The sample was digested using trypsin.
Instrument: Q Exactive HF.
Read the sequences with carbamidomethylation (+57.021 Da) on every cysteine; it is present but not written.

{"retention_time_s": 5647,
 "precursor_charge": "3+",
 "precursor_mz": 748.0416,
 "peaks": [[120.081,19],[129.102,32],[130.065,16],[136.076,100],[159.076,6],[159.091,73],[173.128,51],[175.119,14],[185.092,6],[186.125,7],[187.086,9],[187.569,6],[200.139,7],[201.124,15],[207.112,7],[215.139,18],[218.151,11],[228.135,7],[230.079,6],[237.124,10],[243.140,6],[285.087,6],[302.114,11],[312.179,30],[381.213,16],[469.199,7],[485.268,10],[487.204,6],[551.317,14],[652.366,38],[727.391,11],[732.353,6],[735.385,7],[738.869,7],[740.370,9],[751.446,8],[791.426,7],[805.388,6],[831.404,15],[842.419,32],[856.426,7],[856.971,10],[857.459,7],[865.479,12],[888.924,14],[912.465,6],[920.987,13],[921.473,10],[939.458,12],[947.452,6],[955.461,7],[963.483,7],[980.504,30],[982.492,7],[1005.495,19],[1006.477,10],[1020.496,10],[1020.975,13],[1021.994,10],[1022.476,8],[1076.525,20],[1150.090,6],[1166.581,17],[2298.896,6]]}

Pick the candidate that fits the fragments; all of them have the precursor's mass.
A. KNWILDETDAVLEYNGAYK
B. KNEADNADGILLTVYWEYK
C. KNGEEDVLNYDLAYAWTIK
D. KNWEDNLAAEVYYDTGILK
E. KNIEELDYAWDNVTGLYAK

KNIEELDYAWDNVTGLYAK, labeled E.

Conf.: very strong, 99%
Fragment annotation: y1-H2O (129.102); imm Y (136.076); internal TG (159.076); imm W (159.091); y2-H2O (200.139); y2-NH3 (201.124); y2 (218.151); internal NI (228.135); internal DN (230.079); b4^2+ (243.140); internal WD (302.114); y3 (381.213); b4 (485.268); internal EELD (487.204); y5 (551.317); y6 (652.366); b6 (727.391); y7 (751.446); b7 (842.419); y8 (865.479); y9-NH3 (963.483); y9 (980.504); b8 (1005.495); b9 (1076.525); y10 (1166.581)